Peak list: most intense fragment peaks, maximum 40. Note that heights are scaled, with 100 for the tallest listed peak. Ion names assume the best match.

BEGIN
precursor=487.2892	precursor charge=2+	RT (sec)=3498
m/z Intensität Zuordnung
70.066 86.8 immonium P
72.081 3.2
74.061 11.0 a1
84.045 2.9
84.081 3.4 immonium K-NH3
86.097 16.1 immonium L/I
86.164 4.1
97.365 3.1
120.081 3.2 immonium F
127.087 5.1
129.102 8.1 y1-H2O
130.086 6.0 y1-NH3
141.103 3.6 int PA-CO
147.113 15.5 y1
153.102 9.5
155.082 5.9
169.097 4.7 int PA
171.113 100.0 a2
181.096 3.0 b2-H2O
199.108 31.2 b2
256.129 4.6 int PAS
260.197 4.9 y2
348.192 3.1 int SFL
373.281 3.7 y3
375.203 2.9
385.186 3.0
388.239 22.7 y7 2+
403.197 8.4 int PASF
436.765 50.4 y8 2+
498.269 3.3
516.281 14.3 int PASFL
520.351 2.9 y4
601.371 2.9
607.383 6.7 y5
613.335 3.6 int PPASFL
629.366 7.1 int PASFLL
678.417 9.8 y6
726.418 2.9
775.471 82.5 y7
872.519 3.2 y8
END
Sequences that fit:
- TPPASFLLK [99%]
Chemical formula: C47H76N10O12 | Calculated monoisotopic mass: 972.5644 Da | Precursor error: -0.6 ppm | Matched intensity: 91% | Bonds covered: 8 of 8 | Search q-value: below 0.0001 | Protein: Large ribosomal subunit protein uL11 (rplK, A1B011) | Residues: 73-81 | Protein's organism: Paracoccus denitrificans | Observed mass: 972.564 Da

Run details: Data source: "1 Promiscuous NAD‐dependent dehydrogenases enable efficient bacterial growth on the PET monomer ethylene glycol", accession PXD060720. The biological material was derived from Paracoccus denitrificans SD1. Experimental condition: material: cells. Enzyme: trypsin. MS/MS on Orbitrap Exploris 480, fragmentation by HCD.